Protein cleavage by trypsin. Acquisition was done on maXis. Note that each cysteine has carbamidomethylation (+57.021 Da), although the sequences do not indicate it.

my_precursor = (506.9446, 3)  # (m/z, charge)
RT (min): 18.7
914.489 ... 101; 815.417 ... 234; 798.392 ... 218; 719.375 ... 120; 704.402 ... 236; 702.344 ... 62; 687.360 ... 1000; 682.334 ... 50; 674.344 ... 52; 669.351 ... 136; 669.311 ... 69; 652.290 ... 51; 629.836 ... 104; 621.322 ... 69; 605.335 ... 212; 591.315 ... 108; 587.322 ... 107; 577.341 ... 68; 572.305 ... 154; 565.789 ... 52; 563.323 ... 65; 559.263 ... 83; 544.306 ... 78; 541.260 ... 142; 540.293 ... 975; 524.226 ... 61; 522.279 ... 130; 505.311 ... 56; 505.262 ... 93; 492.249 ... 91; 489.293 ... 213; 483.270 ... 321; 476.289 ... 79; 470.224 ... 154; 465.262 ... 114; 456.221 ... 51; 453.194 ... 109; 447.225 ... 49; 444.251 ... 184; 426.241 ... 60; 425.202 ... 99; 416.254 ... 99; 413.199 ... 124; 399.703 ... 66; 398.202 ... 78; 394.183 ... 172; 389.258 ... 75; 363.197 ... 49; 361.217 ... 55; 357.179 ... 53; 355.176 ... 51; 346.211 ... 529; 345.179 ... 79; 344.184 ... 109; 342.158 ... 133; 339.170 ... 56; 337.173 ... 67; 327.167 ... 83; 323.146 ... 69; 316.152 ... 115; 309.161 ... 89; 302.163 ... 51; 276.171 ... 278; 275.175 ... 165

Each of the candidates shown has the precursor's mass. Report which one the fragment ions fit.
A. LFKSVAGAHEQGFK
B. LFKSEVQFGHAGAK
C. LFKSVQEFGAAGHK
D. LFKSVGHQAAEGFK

Option B: LFKSEVQFGHAGAK.

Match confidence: 0.99
Fragment assignments:
  275.175 y3+
  276.171 internal-FK
  316.152 internal-SEV
  323.146 internal-GHAG
  327.167 internal-KSE-H2O
  339.170 internal-EVQ-H2O
  342.158 internal-FGH
  344.184 y7++
  345.179 internal-KSE
  346.211 y4+
  357.179 internal-EVQ
  389.258 b3+
  399.703 y8-NH3++
  413.199 internal-FGHA
  444.251 internal-KSEV
  476.289 b4+
  483.270 y5+
  492.249 internal-FKSE
  540.293 y6+
  565.789 y11++
  577.341 a5+
  587.322 b5-H2O+
  605.335 b5+
  621.322 y12-NH3++
  629.836 y12++
  687.360 y7+
  704.402 b6+
  798.392 y8-NH3+
  815.417 y8+
  914.489 y9+